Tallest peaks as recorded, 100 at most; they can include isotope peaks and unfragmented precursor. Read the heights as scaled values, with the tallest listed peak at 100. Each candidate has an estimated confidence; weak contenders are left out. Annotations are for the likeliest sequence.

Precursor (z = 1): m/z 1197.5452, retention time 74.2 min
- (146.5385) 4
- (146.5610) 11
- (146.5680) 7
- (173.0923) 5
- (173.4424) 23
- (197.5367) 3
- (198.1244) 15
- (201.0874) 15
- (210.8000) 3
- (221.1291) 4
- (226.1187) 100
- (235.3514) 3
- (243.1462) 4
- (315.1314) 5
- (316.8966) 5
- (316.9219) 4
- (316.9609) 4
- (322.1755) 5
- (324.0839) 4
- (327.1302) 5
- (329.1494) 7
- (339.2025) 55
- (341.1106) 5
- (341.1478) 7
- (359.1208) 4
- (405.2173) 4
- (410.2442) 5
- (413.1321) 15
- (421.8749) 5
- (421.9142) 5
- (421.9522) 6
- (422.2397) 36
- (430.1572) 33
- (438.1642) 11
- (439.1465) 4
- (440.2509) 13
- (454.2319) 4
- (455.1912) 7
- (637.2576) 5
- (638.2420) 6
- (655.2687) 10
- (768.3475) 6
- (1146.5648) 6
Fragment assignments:
* 329.15 = y2 +FY
* 201.09 = b2 +AE
* 315.13 = b3 +N
* 430.16 = b4 +D
* 655.27 = b6 +PQ
* 768.35 = b7 +L
* 637.26 = b6-H2O
* 638.24 = b6-NH3
* 173.09 = a2
Putative IDs:
- AENDPQLTFY [near certain]
Monoisotopic mass: 1196.5350 Da
Error: +2.5 ppm
Cleavages seen: 6 of 9
Protein: Astrotactin-1 (ASTN1, O14525)
Residues: 353-362
Protein's organism: Homo sapiens
Measured neutral mass: 1196.538 Da
Order not fixed by the main ion series: A1-E2, P5-Q6, F9-Y10

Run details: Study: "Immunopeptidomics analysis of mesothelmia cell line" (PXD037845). The sample under study is from Homo sapiens. Peptides analyzed as is, no protease digest. Data were collected on Orbitrap Fusion.